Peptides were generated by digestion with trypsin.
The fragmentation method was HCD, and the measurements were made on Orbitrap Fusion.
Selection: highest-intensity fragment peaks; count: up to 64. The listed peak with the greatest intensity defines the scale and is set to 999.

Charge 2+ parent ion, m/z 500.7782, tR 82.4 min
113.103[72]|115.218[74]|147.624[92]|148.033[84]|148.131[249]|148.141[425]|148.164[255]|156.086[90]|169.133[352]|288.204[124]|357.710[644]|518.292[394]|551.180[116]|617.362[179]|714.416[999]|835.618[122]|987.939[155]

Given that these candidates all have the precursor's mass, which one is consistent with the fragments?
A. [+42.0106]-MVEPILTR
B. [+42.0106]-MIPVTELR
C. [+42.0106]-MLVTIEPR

B

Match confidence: 0.99
Matched peaks: 288.204 is y2; 357.710 is y6^2; 518.292 is y4; 617.362 is y5; 714.416 is y6